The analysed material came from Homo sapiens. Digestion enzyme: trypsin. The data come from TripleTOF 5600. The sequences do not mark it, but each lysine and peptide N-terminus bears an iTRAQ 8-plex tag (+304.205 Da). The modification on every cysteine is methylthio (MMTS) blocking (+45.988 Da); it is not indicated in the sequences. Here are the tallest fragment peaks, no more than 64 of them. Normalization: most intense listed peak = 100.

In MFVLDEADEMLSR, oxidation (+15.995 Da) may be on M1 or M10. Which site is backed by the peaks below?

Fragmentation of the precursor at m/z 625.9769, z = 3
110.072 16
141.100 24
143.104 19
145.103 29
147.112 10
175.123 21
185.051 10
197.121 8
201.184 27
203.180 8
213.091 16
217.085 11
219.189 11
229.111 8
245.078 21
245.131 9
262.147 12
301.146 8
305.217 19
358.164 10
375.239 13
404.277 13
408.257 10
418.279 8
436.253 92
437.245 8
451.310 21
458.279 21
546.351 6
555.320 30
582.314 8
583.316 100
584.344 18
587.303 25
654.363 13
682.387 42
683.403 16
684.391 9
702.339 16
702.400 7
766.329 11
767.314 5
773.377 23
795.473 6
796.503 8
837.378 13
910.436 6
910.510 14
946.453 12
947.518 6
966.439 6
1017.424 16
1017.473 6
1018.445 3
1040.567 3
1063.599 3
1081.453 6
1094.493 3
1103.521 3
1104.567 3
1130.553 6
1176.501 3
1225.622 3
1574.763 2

The answer is M10, corresponding to MFVLDEADEM[Oxidation]LSR. For b1+ at 436.253, b2+ at 583.316 and b3+ at 682.387, M10 gives a match and placement on M1 gives none.

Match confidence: 0.99
Fragment ions:
262.147,y2+
375.239,y3+
766.329,y6+
837.378,y7+
966.439,y8+
1081.453,y9+
436.253,b1+
583.316,b2+
682.387,b3+
795.473,b4+
910.510,b5+
1225.622,b8+
702.339,y6-CH4SO+
773.377,y7-CH4SO+
1176.501,y10-H2O+
408.257,a1+
555.320,a2+
358.164,internal LDE